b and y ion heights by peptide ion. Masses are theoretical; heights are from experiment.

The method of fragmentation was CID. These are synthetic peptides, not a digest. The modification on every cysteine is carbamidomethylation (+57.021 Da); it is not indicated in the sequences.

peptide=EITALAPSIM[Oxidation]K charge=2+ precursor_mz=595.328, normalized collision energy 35
243.134 52 b2
294.148 56 y2
296.162 5 y5++
344.182 29 b3
388.223 11 y7++
407.232 38 y3
415.219 103 b4
423.741 10 y8++
474.265 91 y9++
494.264 35 y4
528.303 388 b5
530.807 3 y10++
591.317 5 y5
599.340 11 b6
662.354 999 y6
696.393 10 b7
775.438 336 y7
783.425 4 b8
846.475 110 y8
896.509 16 b9
947.523 239 y9
1043.544 31 b10
1060.607 1 y10

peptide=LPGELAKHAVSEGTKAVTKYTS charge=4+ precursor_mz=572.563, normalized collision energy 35
207.098 22 y2
211.144 38 b2
268.166 9 b3
300.155 12 y5++
333.522 4 y9+++
339.534 5 b10+++
349.690 7 y6++
355.216 5 b7++
370.161 21 y3
385.208 14 y7++
397.208 66 b4
411.559 6 b12+++
423.745 50 b8++
449.256 52 y8++
457.577 22 y13+++
459.264 88 b9++
464.249 13 b14+++
481.256 12 y14+++
498.256 38 y4
499.779 43 y9++
506.947 60 b15+++
508.798 81 b10++
510.292 60 b5
526.942 999 y15+++
528.290 285 y10++
530.626 110 b16+++
552.314 78 b11++
563.649 127 b17+++
581.329 53 b6
593.320 88 y17+++
597.332 31 b18+++
599.304 148 y5
616.835 131 b12++
631.014 202 y18+++
636.328 219 y12++
645.346 19 b13++
674.029 68 y19+++
685.862 279 y13++
695.870 161 b14++
698.372 110 y6
709.424 209 b7
721.380 245 y14++
725.387 870 y21+++
728.067 125 b21+++
759.917 157 b15++
769.409 131 y7
789.910 241 y15++
795.436 17 b16++
844.970 24 b17++
846.483 12 b8
853.957 51 y16++
889.476 18 y17++
895.494 8 b18++
897.504 13 y8
917.520 11 b9
946.018 12 y18++
959.541 4 b19++
998.552 7 y9
1010.539 2 y19++
1016.589 8 b10
1039.050 2 y20++
1041.073 1 b20++
1055.573 4 y10
1103.621 1 b11
1184.616 1 y11
1271.648 4 y12
1289.685 1 b13
1370.716 1 y13

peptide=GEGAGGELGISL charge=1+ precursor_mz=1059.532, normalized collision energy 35
315.130 4 b4
372.151 11 b5
389.239 3 y4
429.173 6 b6
502.324 56 y5
558.215 64 b7
631.366 23 y6
671.299 198 b8
688.388 20 y7
728.321 158 b9
745.409 63 y8
816.446 27 y9
841.405 999 b10
873.468 170 y10
928.437 361 b11
1002.510 4 y11

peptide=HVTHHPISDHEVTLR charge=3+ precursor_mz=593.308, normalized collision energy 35
175.119 162 y1
195.129 11 y3++
237.135 57 b2
238.124 8 b4++
288.203 11 y2
306.654 20 b5++
309.184 11 y5++
338.182 45 b3
355.180 44 b6++
377.714 27 y6++
389.251 20 y3
411.722 30 b7++
435.227 17 y7++
455.238 14 b8++
475.241 64 b4
478.743 109 y8++
488.319 32 y4
512.752 41 b9++
535.285 84 y9++
581.281 166 b10++
583.812 999 y10++
612.300 106 b5
617.362 42 y5
645.802 29 b11++
652.341 88 y11++
695.337 13 b12++
709.353 19 b6
720.871 30 y12++
754.421 59 y6
771.395 264 y13++
802.402 78 b14++
820.929 56 y14++
822.437 26 b7
869.448 37 y7
909.469 4 b8
956.480 61 y8
1024.496 11 b9
1069.564 6 y9
1161.555 1 b10
1166.616 58 y10
1303.675 6 y11

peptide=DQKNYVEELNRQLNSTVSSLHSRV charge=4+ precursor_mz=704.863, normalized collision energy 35
244.093 91 b2
249.643 126 y4++
262.480 33 y7+++
274.187 20 y2
295.503 6 y8+++
306.185 40 y5++
325.151 47 b5++
329.186 4 y9+++
349.701 45 y6++
358.196 32 y10+++
361.219 308 y3
372.188 49 b3
374.685 10 b6++
393.217 214 y7++
396.211 5 y11+++
433.905 23 y12+++
439.206 22 b7++
442.751 134 y8++
476.592 6 y13+++
486.231 59 b4
493.275 24 y9++
498.278 692 y4
503.727 45 b8++
506.583 64 b12+++
528.625 42 y14+++
536.791 38 y10++
544.278 64 b13+++
560.269 34 b9++
566.640 15 y15+++
582.292 119 b14+++
593.812 59 y11++
604.334 188 y16+++
611.303 295 b15+++
611.362 295 y5
617.291 46 b10++
647.348 341 y17+++
649.294 90 b5
650.354 26 y12++
690.363 235 y18+++
695.341 73 b11++
698.394 220 y6
707.019 12 b18+++
714.384 76 y13++
723.385 241 y19+++
748.362 55 b6
759.371 210 b12++
773.724 30 b20+++
777.740 362 y20+++
785.426 999 y7
792.434 21 y14++
815.754 827 y21+++
815.913 827 b13++
819.410 178 b21+++
848.421 65 b22+++
849.456 149 y15++
858.453 879 y22+++
872.934 313 b14++
877.405 61 b7
884.495 284 y8
900.455 116 b23+++
905.998 52 y16++
916.450 120 b15++
966.974 294 b16++
970.519 115 y17++
985.543 72 y9
1006.448 49 b8
1016.508 124 b17++
1035.040 236 y18++
1060.024 31 b18++
1072.575 62 y10
1084.575 169 y19++
1103.540 79 b19++
1119.532 12 b9
1160.082 68 b20++
1186.617 44 y11
1223.128 40 y21++
1228.612 8 b21++
1272.128 1 b22++
1299.702 2 y12
1389.676 13 b11

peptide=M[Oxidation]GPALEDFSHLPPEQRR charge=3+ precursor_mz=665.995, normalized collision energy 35
205.064 33 b2
230.143 21 y3++
294.664 10 y4++
302.117 33 b3
331.220 35 y2
343.191 37 y5++
373.154 65 b4
391.717 168 y6++
448.259 137 y7++
459.279 36 y3
486.238 91 b5
551.237 111 b10++
560.305 147 y9++
588.321 67 y4
607.779 65 b11++
615.281 194 b6
633.839 527 y10++
685.374 37 y5
691.352 184 y11++
704.832 11 b13++
730.308 74 b7
755.873 873 y12++
782.427 61 y6
812.416 626 y13++
833.383 38 b15++
847.934 271 y14++
877.376 60 b8
895.511 47 y7
896.460 999 y15++
911.433 51 b16++
924.971 212 y16++
964.408 8 b9
1032.570 7 y8
1101.467 27 b10
1119.602 23 y9
1214.551 49 b11
1266.670 5 y10
1311.604 6 b12
1381.697 1 y11

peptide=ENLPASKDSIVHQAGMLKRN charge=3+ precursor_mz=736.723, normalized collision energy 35
209.132 1 y3++
244.093 40 b2
289.162 9 y2
331.194 2 y5++
357.177 28 b3
395.224 3 y7++
417.257 13 y3
428.214 4 b8++
454.230 1 b4
459.253 18 y8++
525.267 11 b5
527.782 108 y9++
528.272 108 b10++
530.341 19 y4
577.317 38 y10++
577.806 38 b11++
612.299 104 b6
646.336 51 b12++
661.381 57 y5
677.375 116 y12++
710.365 53 b13++
718.403 131 y6
740.394 1 b7
745.884 10 b14++
774.394 15 b15++
789.440 115 y7
842.452 97 y15++
855.421 37 b8
877.970 82 y16++
896.457 23 b17++
917.499 241 y8
926.497 999 y17++
942.453 12 b9
960.504 27 b18++
983.039 56 y18++
1038.555 64 b19++
1054.557 33 y9
1055.537 32 b10
1153.626 8 y10
1154.605 23 b11
1291.664 4 b12
1353.742 9 y12
1468.769 1 y13

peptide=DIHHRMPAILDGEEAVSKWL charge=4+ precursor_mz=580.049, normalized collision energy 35
229.118 32 b2
252.122 5 b4++
264.131 3 b6+++
267.158 5 y4++
296.482 6 b7+++
316.692 64 y5++
318.181 170 y2
320.161 15 b8+++
330.172 12 b5++
352.211 74 y6++
366.177 5 b3
395.550 28 b10+++
395.693 28 b6++
416.732 33 y7++
444.219 19 b7++
446.276 139 y3
481.253 22 y8++
495.914 88 b13+++
503.236 24 b4
509.764 59 y9++
533.308 665 y4
536.279 121 b9++
562.607 735 b15+++
592.821 32 b10++
605.654 8 y16+++
632.377 360 y5
650.335 98 b11++
651.340 31 y17+++
659.337 19 b5
678.846 70 b12++
680.361 62 y12++
697.026 253 y18+++
703.414 126 y6
729.365 999 b19+++
734.721 53 y19+++
743.367 286 b13++
764.406 94 y14++
790.378 23 b6
807.888 795 b14++
832.456 19 y7
843.407 864 b15++
887.430 6 b7
892.941 192 b16++
936.457 165 b17++
958.468 5 b8
961.499 1 y8
976.507 9 y17++
1000.505 313 b18++
1018.520 4 y9
1045.036 1 y18++
1071.552 1 b9
1101.578 2 y19++
1184.636 1 b10
1299.663 2 b11
1614.769 1 b14

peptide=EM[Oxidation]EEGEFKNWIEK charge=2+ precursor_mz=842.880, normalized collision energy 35
276.155 200 y2
277.085 44 b2
389.239 196 y3
406.128 70 b3
409.232 47 y6++
535.170 43 b4
547.287 29 y8++
575.319 260 y4
592.192 37 b5
640.320 388 y10++
648.764 89 b10++
689.362 529 y5
704.841 389 y11++
705.306 288 b11++
721.234 155 b6
769.827 999 b12++
778.359 894 y12++
817.457 376 y6
868.303 64 b7
964.525 557 y7
996.398 56 b8
1093.568 270 y8
1110.441 70 b9
1150.589 711 y9
1279.632 249 y10
1296.520 143 b10
1408.674 207 y11
1409.604 319 b11
1538.647 223 b12
1555.710 24 y12

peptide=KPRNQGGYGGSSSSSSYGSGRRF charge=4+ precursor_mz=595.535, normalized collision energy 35
166.086 1 y1
166.105 1 b4+++
208.119 1 y5+++
226.155 5 b2
227.126 1 y6+++
227.798 1 b6+++
248.653 2 b4++
268.159 1 y4++
301.159 1 b8+++
310.491 2 y8+++
311.675 1 y5++
320.167 2 b9+++
322.187 5 y2
339.174 2 b10+++
340.185 5 y6++
341.193 8 b6++
368.184 4 b11+++
368.512 4 y10+++
369.704 18 b7++
382.256 3 b3
397.195 1 b12+++
421.717 5 y7++
426.206 3 b13+++
426.534 3 y12+++
451.236 50 b8++
455.216 2 b14+++
455.544 2 y13+++
465.233 10 y8++
474.552 3 y14+++
478.288 2 y3
479.746 30 b9++
484.227 2 b15+++
493.559 3 y15+++
496.299 13 b4
508.257 11 b10++
508.749 30 y9++
513.238 32 b16+++
535.310 4 y4
547.913 15 y16+++
552.265 51 y10++
566.920 4 y17+++
585.928 1 y18+++
586.599 192 b18+++
595.781 1 y11++
615.610 1 b19+++
622.342 6 y5
624.358 5 b5
628.614 3 y19+++
638.805 7 b13++
639.297 57 y12++
666.628 19 y20+++
679.363 4 y6
681.379 9 b6
682.813 67 y13++
686.651 4 b21+++
711.324 133 y14++
718.662 41 y21+++
725.837 3 b15++
738.401 26 b7
738.685 26 b22+++
739.835 431 y15++
751.013 999 y22+++
769.353 5 b16++
821.366 64 y16++
842.427 2 y7
849.877 37 y17++
850.885 11 b17++
878.388 31 y18++
879.396 10 b18++
901.464 10 b8
929.459 1 y8
942.417 3 y19++
958.485 2 b9
999.438 8 y20++
1015.507 3 b10
1016.491 2 y9
1102.539 1 b11
1103.523 1 y10
1189.571 1 b12
1190.555 1 y11
1276.603 1 b13
1364.619 1 y13

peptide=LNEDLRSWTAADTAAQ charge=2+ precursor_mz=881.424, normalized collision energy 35
289.151 44 y3
357.177 29 b3
390.198 109 y4
472.204 74 b4
505.225 174 y5
558.278 54 b9++
576.262 218 y6
585.288 54 b5
589.283 3 y11++
593.796 8 b10++
629.315 69 b11++
645.826 14 y12++
647.299 246 y7
686.828 62 b12++
703.339 5 y13++
737.352 132 b13++
741.389 377 b6
748.347 310 y8
767.860 40 y14++
772.871 504 b14++
808.389 999 b15++
824.882 18 y15++
828.421 126 b7
934.427 75 y9
1014.500 643 b8
1021.458 124 y10
1115.548 590 b9
1177.560 132 y11
1186.585 775 b10
1257.622 968 b11
1290.644 147 y12
1372.649 397 b12
1405.671 44 y13
1473.697 271 b13
1534.713 19 y14
1544.734 538 b14
1615.771 362 b15
1648.756 1 y15

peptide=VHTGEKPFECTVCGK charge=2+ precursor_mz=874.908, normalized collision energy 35
338.182 84 b3
364.165 162 y3
375.201 7 b7++
395.204 24 b4
427.181 4 y7++
463.233 49 y4
500.715 6 y8++
513.256 1 b9++
524.246 151 b5
564.281 40 y5
593.271 6 b10++
613.289 45 y10++
643.795 14 b11++
652.341 237 b6
677.810 14 y11++
693.330 42 b12++
706.321 37 y12++
724.312 204 y6
749.394 2 b7
756.845 537 y13++
773.345 66 b13++
801.856 50 b14++
825.374 242 y14++
853.354 160 y7
896.462 51 b8
1000.423 17 y8
1025.505 97 b9
1097.475 999 y9
1185.536 65 b10
1225.570 238 y10
1286.583 34 b11
1354.613 30 y11
1385.652 225 b12
1411.634 195 y12
1512.682 203 y13
1545.682 32 b13
1602.704 16 b14
1649.741 1 y14